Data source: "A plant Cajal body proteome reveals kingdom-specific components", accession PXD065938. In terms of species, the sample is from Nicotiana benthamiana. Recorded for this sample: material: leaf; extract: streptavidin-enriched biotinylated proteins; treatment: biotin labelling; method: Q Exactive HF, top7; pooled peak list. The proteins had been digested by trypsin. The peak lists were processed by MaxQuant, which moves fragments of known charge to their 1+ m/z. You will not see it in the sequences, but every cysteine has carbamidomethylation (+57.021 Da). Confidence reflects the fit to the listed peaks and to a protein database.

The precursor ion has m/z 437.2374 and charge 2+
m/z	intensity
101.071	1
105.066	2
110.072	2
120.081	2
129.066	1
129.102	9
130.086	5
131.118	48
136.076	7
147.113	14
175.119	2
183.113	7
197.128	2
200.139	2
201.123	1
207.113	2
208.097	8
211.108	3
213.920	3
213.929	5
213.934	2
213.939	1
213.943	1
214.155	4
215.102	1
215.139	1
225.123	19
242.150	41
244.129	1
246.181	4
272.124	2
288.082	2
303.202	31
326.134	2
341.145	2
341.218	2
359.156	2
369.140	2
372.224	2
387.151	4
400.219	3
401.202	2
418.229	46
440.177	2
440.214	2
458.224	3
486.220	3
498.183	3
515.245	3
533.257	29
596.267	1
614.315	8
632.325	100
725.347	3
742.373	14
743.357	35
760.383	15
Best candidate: LQVDN(+0.98)GVK
How sure: confident
Mods: deamidation on N5
Molecular formula: C37H64N10O14
Calculated mass: 872.4603 Da
Bonds covered: 7 of 7
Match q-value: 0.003
Residues whose order the peaks leave open: none
Peak labels: 101.071 immonium Q | 129.102 y1-H2O+ | 130.086 y1-NH3+ | 147.113 y1+ | 214.155 a2+ | 215.102 int(VD) | 225.123 b2-NH3+ | 242.150 b2+ | 246.181 y2+ | 272.124 int(N(+0.98)GV) | 288.082 int(DN(+0.98)G) | 303.202 y3+ | 341.218 b3+ | 387.151 int(VDN(+0.98)G) | 400.219 y4-H2O+ | 401.202 y4-NH3+ | 418.229 y4+ | 515.245 y5-H2O+ | 533.257 y5+ | 614.315 y6-H2O+ | 632.325 y6+ | 742.373 y7-H2O+ | 743.357 y7-NH3+ | 760.383 y7+